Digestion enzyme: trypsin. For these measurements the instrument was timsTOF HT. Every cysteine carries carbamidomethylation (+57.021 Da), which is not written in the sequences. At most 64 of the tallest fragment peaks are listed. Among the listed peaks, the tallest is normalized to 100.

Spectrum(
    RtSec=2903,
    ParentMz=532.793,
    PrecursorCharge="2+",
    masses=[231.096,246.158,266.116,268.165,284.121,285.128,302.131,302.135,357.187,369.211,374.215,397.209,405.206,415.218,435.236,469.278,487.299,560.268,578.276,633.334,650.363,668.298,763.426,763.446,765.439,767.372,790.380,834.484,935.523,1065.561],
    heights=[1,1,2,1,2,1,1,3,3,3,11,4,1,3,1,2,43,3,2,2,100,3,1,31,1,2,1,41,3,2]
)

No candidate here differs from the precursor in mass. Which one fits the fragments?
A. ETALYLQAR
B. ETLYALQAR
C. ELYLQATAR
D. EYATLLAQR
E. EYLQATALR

A, peptide ETALYLQAR.

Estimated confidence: high
Fragment assignments:
  231.096 b2+
  246.158 y2+
  284.121 b3-H2O+
  302.135 b3+
  357.187 y3-NH3+
  374.215 y3+
  397.209 b4-H2O+
  415.218 b4+
  487.299 y4+
  560.268 b5-H2O+
  578.276 b5+
  633.334 y5-NH3+
  650.363 y5+
  763.446 y6+
  834.484 y7+
  935.523 y8+